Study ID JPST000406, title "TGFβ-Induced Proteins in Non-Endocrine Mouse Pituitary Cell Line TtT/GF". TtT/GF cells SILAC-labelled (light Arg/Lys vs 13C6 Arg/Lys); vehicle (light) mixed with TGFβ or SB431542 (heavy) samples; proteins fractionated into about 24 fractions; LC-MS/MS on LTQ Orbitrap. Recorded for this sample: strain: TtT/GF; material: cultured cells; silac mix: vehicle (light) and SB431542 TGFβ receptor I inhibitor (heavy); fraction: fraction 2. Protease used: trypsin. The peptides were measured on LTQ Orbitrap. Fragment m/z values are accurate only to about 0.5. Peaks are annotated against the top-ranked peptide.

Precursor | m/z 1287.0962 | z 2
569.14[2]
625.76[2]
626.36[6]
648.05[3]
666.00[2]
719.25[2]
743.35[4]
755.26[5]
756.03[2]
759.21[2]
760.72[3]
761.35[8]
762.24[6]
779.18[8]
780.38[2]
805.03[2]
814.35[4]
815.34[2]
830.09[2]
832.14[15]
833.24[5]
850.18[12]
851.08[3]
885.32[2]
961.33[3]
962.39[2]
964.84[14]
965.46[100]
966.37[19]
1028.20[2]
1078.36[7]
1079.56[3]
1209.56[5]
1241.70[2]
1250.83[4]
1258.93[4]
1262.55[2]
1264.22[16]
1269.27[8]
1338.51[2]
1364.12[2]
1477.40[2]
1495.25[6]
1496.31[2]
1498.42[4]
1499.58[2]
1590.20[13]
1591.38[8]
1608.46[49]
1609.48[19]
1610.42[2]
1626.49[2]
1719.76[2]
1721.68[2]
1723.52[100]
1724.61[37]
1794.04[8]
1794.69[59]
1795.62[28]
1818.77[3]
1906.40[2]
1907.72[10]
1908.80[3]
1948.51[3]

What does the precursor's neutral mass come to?
In daltons, 2572.178, from (m/z − 1.00728) × 2.

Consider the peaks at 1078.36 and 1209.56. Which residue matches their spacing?
The gap amounts to 131.20; the matching residue is methionine (M) at residue mass 131.04.

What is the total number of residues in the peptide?
Residues: 21.

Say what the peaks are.
mz,ion
755.26,y5
965.46,y7
1078.36,y8
1209.56,y9
1338.51,y10
1498.42,y11
1626.49,y12
1723.52,y13
1794.69,y14
1907.72,y15
779.18,b7
850.18,b8
1608.46,b14
1818.77,b16
648.05,b6-H2O
832.14,b8-H2O
1477.40,b13-H2O
780.38,b7 iso1
833.24,b8-H2O iso1
851.08,b8 iso1
966.37,y7 iso1
1079.56,y8 iso1
1499.58,y11 iso1
1609.48,b14 iso1
1724.61,y13 iso1
1795.62,y14 iso1
1908.80,y15 iso1

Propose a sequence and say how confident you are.
- C[+57.0215]GETAFIAPQC[+57.0215]EMIPIEWVC[+57.0215]R[+6.0201] 0.99

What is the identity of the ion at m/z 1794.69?
m/z 1794.69 is identified as y14, representing the last 14 residues (APQCEMIPIEWVCR), charge 1+.